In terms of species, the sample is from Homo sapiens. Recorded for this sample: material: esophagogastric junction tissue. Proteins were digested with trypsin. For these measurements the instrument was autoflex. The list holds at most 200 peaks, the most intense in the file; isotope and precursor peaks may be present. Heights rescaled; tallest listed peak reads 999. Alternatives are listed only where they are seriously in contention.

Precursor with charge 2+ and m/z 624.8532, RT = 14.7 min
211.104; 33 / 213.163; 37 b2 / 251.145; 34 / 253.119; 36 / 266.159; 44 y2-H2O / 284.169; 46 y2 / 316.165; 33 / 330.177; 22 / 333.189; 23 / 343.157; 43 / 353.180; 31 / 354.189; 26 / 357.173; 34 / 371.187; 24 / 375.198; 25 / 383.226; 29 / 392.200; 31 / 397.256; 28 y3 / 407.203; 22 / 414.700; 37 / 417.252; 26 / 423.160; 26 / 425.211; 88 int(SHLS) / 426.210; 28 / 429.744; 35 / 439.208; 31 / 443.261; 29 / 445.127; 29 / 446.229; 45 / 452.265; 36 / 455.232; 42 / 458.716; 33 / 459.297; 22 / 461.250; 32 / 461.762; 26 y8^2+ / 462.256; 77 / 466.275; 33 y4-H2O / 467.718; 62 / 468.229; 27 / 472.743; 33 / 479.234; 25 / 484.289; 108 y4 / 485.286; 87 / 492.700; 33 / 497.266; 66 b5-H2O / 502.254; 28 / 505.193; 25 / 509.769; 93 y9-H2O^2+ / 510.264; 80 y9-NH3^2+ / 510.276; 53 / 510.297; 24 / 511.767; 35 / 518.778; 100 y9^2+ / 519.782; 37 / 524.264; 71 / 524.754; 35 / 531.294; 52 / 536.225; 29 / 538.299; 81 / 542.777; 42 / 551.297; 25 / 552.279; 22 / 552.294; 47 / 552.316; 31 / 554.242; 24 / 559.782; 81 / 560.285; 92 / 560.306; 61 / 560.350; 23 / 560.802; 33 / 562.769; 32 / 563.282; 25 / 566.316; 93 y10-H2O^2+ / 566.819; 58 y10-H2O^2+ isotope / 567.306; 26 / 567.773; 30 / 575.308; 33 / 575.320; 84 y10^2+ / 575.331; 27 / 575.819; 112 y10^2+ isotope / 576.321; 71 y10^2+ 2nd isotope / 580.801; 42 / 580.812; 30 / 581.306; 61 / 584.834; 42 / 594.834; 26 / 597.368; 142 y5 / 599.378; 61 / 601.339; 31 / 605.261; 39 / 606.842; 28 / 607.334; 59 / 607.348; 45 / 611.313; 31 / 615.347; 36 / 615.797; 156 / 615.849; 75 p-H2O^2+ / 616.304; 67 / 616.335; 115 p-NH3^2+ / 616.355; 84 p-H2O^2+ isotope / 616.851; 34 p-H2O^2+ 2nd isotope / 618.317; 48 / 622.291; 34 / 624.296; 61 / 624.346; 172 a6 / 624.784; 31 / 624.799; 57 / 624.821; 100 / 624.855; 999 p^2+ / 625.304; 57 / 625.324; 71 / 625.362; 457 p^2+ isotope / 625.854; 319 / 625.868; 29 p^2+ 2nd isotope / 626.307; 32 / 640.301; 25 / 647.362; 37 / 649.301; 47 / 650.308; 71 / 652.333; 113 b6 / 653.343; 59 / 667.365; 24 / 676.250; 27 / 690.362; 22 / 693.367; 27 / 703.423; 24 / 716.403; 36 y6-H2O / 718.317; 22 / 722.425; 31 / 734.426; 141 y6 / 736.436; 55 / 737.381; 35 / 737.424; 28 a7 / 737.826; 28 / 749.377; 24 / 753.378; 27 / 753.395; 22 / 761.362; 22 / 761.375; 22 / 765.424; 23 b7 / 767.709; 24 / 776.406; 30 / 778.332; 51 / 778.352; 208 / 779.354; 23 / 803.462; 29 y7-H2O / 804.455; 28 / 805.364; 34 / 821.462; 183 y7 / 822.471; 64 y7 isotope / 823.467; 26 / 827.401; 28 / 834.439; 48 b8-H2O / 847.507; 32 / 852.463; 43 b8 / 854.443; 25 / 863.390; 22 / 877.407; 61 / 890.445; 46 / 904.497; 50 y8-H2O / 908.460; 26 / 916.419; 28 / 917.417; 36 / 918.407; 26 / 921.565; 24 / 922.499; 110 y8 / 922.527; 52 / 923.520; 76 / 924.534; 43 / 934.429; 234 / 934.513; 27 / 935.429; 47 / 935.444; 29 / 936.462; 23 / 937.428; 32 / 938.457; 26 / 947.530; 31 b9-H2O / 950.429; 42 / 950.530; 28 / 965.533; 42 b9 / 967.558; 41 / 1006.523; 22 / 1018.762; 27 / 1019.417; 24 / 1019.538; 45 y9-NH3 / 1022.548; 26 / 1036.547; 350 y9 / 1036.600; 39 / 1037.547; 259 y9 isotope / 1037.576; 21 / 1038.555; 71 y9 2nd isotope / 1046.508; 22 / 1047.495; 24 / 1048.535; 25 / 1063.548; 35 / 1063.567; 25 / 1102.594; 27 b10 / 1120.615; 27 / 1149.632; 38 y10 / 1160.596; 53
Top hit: VINTSHLSIHK
Confidence: 99%
Mods: none; Chemical formula: C55H93N17O16; Monoisotopic mass: 1247.6986 Da; Mass error: -5.4 ppm; Explained intensity: 44%; Bond coverage: 10 of 10; Protein match: Calpain-5 (CAPN5, O15484); Protein's organism: Homo sapiens; Measured neutral mass: 1247.692 Da